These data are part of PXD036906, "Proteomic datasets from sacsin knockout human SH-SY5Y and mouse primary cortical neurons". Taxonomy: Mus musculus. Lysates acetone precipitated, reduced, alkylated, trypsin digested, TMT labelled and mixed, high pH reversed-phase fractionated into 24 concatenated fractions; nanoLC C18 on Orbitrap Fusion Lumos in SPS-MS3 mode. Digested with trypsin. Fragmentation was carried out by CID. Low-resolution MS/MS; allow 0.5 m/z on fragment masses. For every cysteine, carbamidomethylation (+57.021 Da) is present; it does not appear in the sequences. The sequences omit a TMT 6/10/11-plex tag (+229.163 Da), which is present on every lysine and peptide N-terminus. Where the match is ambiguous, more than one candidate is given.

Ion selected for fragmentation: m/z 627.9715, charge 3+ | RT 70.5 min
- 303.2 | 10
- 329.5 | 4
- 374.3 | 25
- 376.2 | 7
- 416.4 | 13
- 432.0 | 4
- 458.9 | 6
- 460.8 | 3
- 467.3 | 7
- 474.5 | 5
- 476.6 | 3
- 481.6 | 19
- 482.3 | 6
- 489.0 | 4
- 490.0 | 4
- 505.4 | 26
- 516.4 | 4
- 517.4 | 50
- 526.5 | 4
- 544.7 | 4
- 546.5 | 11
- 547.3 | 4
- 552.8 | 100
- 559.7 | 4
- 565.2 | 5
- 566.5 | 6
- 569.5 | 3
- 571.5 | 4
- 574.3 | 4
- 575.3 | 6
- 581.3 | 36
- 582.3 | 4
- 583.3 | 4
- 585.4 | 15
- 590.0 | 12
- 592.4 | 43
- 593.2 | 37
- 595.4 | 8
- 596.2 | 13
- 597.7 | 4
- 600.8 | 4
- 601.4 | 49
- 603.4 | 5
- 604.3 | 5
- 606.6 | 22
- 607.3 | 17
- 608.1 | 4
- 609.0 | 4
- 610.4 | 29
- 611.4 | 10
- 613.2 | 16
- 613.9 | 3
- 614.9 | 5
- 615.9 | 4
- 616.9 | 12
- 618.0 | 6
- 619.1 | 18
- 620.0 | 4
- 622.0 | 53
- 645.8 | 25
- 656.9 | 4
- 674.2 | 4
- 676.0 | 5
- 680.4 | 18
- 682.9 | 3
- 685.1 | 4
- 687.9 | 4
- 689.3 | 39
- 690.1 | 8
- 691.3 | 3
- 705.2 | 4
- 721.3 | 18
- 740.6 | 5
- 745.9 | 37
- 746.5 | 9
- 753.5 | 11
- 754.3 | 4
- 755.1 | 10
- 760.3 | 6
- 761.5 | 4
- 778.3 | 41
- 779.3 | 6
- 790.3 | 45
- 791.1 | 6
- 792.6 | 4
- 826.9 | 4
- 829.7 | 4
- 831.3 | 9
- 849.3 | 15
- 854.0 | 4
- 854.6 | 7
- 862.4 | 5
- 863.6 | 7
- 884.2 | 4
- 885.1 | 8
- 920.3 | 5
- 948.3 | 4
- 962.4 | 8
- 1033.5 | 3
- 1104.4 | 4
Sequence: VSEGSAAMAAGESMAQR
Match confidence: 99%
Modifications: only the fixed ones | Theoretical neutral mass: 1880.8923 Da | Intensity explained: 52% | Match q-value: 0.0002 | Protein: Oligoribonuclease, mitochondrial (Rexo2, Q9D8S4) | Protein positions: 26-42 | Termini: one end was not made by the enzyme | Order not shown by the fragments: V1-A7, Q16-R17
Peaks accounted for: 303.2 (y2), 374.3 (y3), 481.6 (b8++), 505.4 (y4), 517.4 (a3 or b9++), 552.8 (b10++), 581.3 (b11++), 592.4 (y5), 622.0 (prec-H2O+++), 645.8 (b12++), 680.4 (b13-H2O++), 689.3 (b13++ or b5), 721.3 (y6), 745.9 (b14-H2O++), 755.1 (b14++), 778.3 (y7), 779.3 (y7 isotope), 790.3 (b15++), 831.3 (b7), 849.3 (y8), 920.3 (y9), 962.4 (b8), 1033.5 (b9)